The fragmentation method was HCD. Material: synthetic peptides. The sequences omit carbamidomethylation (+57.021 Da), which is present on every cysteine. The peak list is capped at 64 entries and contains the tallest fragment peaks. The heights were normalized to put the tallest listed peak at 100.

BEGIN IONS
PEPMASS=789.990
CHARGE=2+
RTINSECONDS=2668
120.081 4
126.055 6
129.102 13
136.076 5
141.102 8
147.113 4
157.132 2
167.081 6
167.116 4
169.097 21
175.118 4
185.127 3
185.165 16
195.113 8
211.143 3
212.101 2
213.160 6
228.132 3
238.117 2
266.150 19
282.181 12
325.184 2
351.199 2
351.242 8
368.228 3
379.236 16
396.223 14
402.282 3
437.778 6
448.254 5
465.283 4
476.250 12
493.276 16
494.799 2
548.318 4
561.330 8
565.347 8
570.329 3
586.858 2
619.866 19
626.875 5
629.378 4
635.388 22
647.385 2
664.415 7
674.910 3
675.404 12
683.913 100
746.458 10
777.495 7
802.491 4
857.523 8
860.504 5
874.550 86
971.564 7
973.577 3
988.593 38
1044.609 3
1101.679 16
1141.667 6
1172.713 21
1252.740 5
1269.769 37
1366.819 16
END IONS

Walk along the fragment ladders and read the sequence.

In neutral form, the 2+ precursor at m/z 789.990 has a mass of 1577.965 Da.

y ladder, starting at 19.018 for water plus a proton, read from the C-terminus:
y1 147.113: +128.095 = K
y3 402.282: +255.169 = perhaps R + V (order unknown)
y4 565.347: +163.065 = Y
y5 664.415: +99.068 = V
y6 777.495: +113.080 = L/I
y7 874.550: +97.055 = P
y8 988.593: +114.043 = N
y9 1101.679: +113.086 = L/I
y10 1172.713: +71.034 = A
y11 1269.769: +97.056 = P
y12 1366.819: +97.050 = P
Gap between the last y ion and the whole peptide (MH+): 212.15 = perhaps L/I + V (order unknown)

b series from the N-terminal end, starting value H+ (1.007):
b2 213.160: +212.153 = perhaps L/I + V (order unknown)
b(n) 802.491: +589.331 = a gap, left open

That gives <gap 212.153>PPALNPLVY<gap 255.169>K; these steps do not settle the rest. L is written for L/I.

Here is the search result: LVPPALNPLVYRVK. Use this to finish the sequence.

- LV: calculated 212.152, observed 212.153
- RV: calculated 255.170, observed 255.169
Calculated mass 1577.966 Da; observed 1577.965 Da.

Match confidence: 99%
Labelled peaks:
- y1-H2O, 129.10
- Y immonium, 136.08
- int PA-CO, 141.10
- y1, 147.11
- int AL-CO, 157.13
- int PP-CO, 167.12
- int PA, 169.10
- int AL, 185.13
- a2, 185.17
- int PP, 195.11
- int PL, 211.14
- int NP, 212.10
- b2, 213.16
- int LN, 228.13
- int PPA, 266.15
- int PAL, 282.18
- int PPAL, 379.24
- int PALN, 396.22
- y3, 402.28
- y7++, 437.78
- int PPALN, 493.28
- y8++, 494.80
- y4-NH3, 548.32
- y4, 565.35
- y10++, 586.86
- y11-NH3++, 626.88
- int PLVYR, 629.38
- y11++, 635.39
- y5-NH3, 647.39
- y5, 664.42
- y12-NH3++, 675.40
- y12++, 683.91
- y6, 777.50
- b8, 802.49
- y7-NH3, 857.52
- y7, 874.55
- y8-NH3, 971.56
- y8, 988.59
- y9, 1101.68
- y10, 1172.71
- y11-NH3, 1252.74
- y11, 1269.77
- y12, 1366.82